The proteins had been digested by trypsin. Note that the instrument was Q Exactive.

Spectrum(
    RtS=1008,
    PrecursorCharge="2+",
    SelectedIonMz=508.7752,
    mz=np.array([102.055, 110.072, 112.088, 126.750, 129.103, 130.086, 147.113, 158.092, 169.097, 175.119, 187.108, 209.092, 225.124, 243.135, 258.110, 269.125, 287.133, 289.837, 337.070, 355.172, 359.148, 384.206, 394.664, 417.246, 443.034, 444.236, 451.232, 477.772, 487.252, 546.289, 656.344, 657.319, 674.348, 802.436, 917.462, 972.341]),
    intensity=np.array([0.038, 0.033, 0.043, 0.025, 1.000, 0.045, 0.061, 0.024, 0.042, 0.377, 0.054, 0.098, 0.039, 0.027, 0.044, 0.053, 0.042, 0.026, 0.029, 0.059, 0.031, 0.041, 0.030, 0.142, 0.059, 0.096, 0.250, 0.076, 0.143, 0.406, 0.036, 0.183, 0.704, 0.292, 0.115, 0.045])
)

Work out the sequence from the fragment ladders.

The precursor's neutral mass is 1015.536 Da, given m/z 508.7752 and charge 2+.

y ladder, read from the C-terminal end, beginning with water plus a proton (19.018):
y1 175.119: +156.101 = R
y3 417.246: +242.127 = a gap consistent with E + L/I, or K + N
y4 546.289: +129.043 = E
y5 674.348: +128.059 = Q
y6 802.436: +128.088 = K
y7 917.462: +115.026 = D
From the end of the y ladder to the whole peptide (MH+): 99.08 = V

That gives VDKQE[242.127 Da]R; these steps do not settle the rest.

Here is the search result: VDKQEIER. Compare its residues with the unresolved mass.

Gap 242.127 -> IE (242.127)
Total: 1015.530 Da calculated, 1015.536 Da from the precursor.

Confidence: confident
Identified fragments: 674.35 is y5 | 546.29 is y4 | 175.12 is y1 | 802.44 is y6 | 657.32 is y5-17 | 417.25 is y3 | 917.46 is y7 | 187.11 is a2 | 258.11 is int(QE) | 112.09 is immonium R-17 | 287.13 is y2-17 | 225.12 is int(EI-18) | 102.06 is immonium E | 243.14 is int(EI) | 158.09 is y1-17